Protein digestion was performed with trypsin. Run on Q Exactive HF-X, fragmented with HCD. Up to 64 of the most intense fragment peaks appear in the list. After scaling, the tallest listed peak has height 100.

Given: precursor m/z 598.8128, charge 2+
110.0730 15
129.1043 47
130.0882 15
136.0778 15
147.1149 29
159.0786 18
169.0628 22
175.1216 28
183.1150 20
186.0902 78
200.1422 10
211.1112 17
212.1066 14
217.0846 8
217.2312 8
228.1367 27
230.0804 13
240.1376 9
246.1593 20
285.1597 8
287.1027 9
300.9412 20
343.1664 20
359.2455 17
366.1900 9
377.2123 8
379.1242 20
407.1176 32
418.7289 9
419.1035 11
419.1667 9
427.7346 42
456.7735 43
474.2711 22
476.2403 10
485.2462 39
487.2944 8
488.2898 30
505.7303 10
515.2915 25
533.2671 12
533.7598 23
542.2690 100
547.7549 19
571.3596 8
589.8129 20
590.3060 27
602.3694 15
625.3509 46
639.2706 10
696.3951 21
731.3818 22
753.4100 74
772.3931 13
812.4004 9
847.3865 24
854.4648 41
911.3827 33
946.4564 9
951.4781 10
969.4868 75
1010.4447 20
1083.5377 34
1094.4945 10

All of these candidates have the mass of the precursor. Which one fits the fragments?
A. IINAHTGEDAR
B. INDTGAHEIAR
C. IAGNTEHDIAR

B fits best.

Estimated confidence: confident, 99%
Peak identities: 175.1216 (y1); 246.1593 (y2); 359.2455 (y3); 488.2898 (y4); 625.3509 (y5); 696.3951 (y6); 753.4100 (y7); 377.2123 (y7^2); 854.4648 (y8); 427.7346 (y8^2); 969.4868 (y9); 485.2462 (y9^2); 1083.5377 (y10); 542.2690 (y10^2); 228.1367 (b2); 343.1664 (b3); 418.7289 (y8-18^2); 951.4781 (y9-18); 476.2403 (y9-18^2); 533.2671 (y10-18^2); 533.7598 (y10-17^2); 211.1112 (b2-17); 200.1422 (a2); 589.8129 (precursor-18^2); 590.3060 (precursor-17^2); 159.0786 (int(TG)); 217.0846 (int(DT)); 230.0804 (int(ND)); 110.0730 (immonium H)